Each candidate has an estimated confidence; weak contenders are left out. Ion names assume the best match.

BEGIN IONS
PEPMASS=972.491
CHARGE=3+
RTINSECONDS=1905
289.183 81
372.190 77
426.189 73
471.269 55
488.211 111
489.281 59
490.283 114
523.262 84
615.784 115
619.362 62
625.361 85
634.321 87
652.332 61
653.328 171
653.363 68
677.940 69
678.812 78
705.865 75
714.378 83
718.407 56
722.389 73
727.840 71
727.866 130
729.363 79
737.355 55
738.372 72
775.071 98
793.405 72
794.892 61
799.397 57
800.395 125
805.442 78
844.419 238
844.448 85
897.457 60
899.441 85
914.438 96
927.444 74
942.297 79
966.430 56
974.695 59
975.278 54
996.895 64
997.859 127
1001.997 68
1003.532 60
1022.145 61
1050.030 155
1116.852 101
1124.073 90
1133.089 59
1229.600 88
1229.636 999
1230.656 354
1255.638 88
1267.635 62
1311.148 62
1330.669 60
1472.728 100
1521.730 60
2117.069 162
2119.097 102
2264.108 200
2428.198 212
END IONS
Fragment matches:
1229.636  y12
2264.108  y21
2117.069  y20
1050.030  y20-H2O^2
488.211  internal-PFDQ
1472.728  b12
1124.073  y21-NH3^2
634.321  b5-H2O
289.183  y3
372.190  b3-H2O
722.389  y14^2
1001.997  y19-NH3^2
1311.148  y24-H2O^2
652.332  b5
1330.669  y13
1003.532  y10
799.397  b6
471.269  b4-H2O
Match: EFIVYFPFDQSVLTPEAQSVVTEAAK
Confidence: 90%
Molecular formula: C136H203N29O42
Protein match: OmpA-like domain-containing protein (CA606_16780, A0A290MZK5)
Location: 295-320
Observed mass: 2914.451 Da
Order not shown by the fragments: E1-Y5, P7-V12, P15-E16, A17-E23, A24-K26

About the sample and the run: In terms of species, the sample is from Caulobacter vibrioides. The sample: material: whole cells (total protein fraction). The protease used was trypsin. Spectrometer: timsTOF Pro.